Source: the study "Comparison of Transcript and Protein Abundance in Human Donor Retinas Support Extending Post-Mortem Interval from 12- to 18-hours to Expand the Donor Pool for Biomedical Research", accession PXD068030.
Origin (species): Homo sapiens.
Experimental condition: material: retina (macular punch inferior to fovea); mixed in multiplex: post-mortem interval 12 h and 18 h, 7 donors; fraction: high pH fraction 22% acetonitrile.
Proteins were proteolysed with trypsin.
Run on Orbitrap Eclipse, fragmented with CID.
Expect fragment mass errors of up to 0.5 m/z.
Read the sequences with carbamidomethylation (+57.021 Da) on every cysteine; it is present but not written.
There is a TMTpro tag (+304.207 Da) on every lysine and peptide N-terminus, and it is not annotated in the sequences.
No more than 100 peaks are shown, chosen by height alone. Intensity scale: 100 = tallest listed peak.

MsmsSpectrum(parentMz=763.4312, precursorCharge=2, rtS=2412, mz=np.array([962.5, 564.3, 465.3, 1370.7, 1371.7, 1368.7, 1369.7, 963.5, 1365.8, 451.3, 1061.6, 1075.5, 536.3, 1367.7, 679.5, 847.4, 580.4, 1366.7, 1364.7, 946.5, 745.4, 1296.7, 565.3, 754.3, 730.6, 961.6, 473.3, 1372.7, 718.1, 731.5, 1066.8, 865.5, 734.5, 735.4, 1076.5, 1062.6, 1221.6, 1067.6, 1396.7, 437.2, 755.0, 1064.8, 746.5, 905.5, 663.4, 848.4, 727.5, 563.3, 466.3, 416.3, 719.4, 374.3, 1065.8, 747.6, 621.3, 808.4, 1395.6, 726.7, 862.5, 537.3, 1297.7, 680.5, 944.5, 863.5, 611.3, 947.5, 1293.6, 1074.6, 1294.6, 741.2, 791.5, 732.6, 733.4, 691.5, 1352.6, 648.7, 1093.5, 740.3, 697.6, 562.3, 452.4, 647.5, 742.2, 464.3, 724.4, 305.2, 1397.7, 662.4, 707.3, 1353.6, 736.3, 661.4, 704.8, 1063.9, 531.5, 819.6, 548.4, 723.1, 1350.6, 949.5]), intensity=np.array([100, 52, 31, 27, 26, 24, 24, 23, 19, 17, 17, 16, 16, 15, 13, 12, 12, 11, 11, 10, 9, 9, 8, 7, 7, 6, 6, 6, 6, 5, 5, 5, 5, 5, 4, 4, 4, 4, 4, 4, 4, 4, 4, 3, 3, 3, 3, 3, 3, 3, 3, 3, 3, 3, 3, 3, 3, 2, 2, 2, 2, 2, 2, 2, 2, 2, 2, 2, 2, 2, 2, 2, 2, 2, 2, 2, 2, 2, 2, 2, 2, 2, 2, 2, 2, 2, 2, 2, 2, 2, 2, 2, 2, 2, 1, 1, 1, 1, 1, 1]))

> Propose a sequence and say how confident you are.
CVPGEVEK
Probability correct: 0.99
Runners-up: none

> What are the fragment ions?
437.2 a(1)
451.3 y(1)
452.4 y(1) iso1
465.3 b(1)
466.3 b(1) iso1
536.3 a(2)
563.3 y(2)-NH3
564.3 b(2)
565.3 b(2) iso1
580.4 y(2)
679.5 y(3)
680.5 y(3) iso1
791.5 y(4)-NH3
808.4 y(4)
847.4 b(5)
865.5 y(5)
944.5 y(6)-H2O
946.5 b(6)
947.5 b(6) iso1
962.5 y(6)
963.5 y(6) iso1
1061.6 y(7)
1062.6 y(7) iso1
1075.5 b(7)
1076.5 b(7) iso1